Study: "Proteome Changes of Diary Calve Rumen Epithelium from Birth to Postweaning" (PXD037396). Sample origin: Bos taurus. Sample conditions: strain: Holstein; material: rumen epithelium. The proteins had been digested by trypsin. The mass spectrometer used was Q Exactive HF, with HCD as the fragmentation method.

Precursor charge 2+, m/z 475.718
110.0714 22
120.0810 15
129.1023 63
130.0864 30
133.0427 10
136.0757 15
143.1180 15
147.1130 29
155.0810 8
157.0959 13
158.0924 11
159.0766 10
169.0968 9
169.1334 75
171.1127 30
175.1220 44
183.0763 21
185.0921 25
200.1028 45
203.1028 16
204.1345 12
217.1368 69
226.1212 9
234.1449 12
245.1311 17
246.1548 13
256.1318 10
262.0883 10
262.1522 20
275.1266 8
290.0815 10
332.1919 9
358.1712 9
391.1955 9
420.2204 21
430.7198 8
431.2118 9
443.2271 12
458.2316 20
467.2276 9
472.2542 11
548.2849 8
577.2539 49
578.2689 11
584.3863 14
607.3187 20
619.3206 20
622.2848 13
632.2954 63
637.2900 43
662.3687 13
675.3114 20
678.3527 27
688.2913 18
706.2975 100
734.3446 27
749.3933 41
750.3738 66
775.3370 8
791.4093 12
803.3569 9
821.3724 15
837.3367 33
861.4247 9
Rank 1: LMEGEESR
Reliability: secure, 99%
Modified residues: none
Monoisotopic mass: 949.4175 Da
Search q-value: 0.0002
Organism: Bos taurus
Stretches of unproven order: G4-E5
Fragment matches:
  175.12 y1+
  262.15 y2+
  391.20 y3+
  577.25 y5+
  706.30 y6+
  837.34 y7+
  245.13 b2+
  158.09 y1-NH3+
  688.29 y6-H2O+
  217.14 a2+